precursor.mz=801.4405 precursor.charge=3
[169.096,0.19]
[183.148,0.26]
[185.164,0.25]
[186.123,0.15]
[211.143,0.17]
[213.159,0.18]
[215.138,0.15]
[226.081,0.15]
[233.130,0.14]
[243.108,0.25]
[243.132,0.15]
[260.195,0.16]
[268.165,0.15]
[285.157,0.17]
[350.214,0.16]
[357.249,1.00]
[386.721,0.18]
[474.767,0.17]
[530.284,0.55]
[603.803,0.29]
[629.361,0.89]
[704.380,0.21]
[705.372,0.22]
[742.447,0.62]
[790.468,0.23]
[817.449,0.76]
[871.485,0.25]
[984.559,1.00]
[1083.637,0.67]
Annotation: 183.148 internal-PL-28, 185.164 internal-IV-28, 211.143 internal-PL, 213.159 internal-IV, 215.138 internal-IE-28, 243.108 internal-NQ, 243.132 internal-IE, 260.195 y2, 268.165 b2-17, 285.157 internal-NGL, 357.249 y3, 530.284 b9(2+), 603.803 b10(2+), 629.361 y6, 704.380 b6, 742.447 y7, 817.449 b7, 871.485 y8, 984.559 y9, 1083.637 y10
Likeliest peptide: K[Carbamidomethyl]VTFNGLNQM[Oxidation]IVIELGTNPLK
Reliability: tentative, 55%
Next best: [Carbamidomethyl]-KVTFNGLNQM[Oxidation]IVIELGTNPLK - doubtful, 35%
Too few site-determining ions to place the modification firmly.
Protein's organism: Homo sapiens | Measured neutral mass: 2401.300 Da

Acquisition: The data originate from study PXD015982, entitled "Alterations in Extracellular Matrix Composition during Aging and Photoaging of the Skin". Species: Homo sapiens. Sample details: material: skin, inner arm (sun-protected). enzyme=trypsin. Measurements were performed with LTQ Orbitrap Velos as the instrument.